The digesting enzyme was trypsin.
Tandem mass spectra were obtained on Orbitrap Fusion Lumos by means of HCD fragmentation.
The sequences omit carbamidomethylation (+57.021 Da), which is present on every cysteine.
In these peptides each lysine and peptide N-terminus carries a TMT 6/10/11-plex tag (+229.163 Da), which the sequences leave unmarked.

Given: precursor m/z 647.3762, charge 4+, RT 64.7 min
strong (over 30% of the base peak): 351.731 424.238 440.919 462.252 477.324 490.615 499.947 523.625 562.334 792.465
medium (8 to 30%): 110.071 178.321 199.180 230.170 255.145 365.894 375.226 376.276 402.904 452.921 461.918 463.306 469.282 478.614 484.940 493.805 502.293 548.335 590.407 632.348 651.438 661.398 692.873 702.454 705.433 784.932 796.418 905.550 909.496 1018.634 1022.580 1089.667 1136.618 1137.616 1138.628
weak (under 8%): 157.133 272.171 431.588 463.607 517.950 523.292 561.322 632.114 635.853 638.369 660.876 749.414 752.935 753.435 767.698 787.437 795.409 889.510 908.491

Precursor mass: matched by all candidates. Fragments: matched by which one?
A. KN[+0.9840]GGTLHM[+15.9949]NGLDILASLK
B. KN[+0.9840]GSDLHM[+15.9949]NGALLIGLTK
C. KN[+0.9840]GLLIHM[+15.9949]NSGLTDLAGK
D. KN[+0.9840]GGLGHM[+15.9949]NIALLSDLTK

KN[+0.9840]GGLGHM[+15.9949]NIALLSDLTK, listed as D. Matched b and y fragment ions: 3 for A, 5 for B, 5 for C and 22 for D.

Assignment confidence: high
Peak annotations:
y1 +K: 376.276
y2 +T: 477.324
y3 +L: 590.407
y4 +D: 705.433
y5 +S: 792.465
y6 +L: 905.550
y7 +L: 1018.634
y8 +A: 1089.667
b2 +KN[+0.9840]: 702.454
b2++: 351.731
b6++: 493.805
b7++ +H: 562.334
b7+++: 375.226
b8++ +M[+15.9949]: 635.853
b8+++: 424.238
b9++ +N: 692.873
b9+++: 462.252
b10++ +I: 749.414
b10+++: 499.947
b11++ +A: 784.932
b11+++: 523.625
b12+++ +L: 561.322
b13-NH3++: 889.510
immonium H: 110.071
tag ion: 230.170